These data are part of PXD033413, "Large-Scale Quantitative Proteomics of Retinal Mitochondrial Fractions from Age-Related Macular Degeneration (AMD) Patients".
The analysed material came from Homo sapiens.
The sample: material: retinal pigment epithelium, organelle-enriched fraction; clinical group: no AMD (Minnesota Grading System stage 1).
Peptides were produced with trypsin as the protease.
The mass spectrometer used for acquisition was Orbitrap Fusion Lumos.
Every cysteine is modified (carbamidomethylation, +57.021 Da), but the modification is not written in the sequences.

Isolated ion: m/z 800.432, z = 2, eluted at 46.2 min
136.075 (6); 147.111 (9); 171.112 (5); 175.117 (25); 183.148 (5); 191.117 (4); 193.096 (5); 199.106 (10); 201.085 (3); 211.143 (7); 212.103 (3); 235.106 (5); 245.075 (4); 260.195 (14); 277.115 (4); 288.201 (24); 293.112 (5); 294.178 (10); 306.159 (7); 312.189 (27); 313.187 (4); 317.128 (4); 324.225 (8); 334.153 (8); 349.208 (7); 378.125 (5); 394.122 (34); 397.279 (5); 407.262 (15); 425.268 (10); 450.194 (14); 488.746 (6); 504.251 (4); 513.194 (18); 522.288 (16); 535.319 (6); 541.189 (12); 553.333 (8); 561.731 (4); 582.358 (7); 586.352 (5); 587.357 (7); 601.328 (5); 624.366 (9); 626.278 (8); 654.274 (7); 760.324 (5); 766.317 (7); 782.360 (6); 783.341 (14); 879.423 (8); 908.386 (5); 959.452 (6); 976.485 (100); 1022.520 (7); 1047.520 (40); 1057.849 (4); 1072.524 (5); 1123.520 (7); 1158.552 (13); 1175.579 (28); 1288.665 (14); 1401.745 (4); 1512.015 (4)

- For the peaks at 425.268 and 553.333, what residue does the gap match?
  The spacing of 128.065 matches glutamine (Q), whose residue mass is 128.059.

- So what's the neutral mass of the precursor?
  M = (m/z − 1.00728) × 2 = 1598.849 Da.

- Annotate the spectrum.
  175.117 y_1, 288.201 y_2, 976.485 y_9, 488.746 y_9^2, 1047.520 y_10, 1175.579 y_11, 1288.665 y_12, 1401.745 y_13, 199.106 b_2, 312.189 b_3, 425.268 b_4, 553.333 b_5, 624.366 b_6, 959.452 y_9-NH3, 1158.552 y_11-NH3, 294.178 b_3-H2O, 407.262 b_4-H2O, 535.319 b_5-H2O, 171.112 a_2, 397.279 a_4, 183.148 internal PL-CO, 211.143 internal PL, 324.225 internal PLL

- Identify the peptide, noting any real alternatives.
  TPLLQAPGGPHQDLR
Chance of being right: 0.99

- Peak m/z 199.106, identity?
  m/z 199.106 is labelled b_2, which refers to the first 2 residues (TP), charge 1+.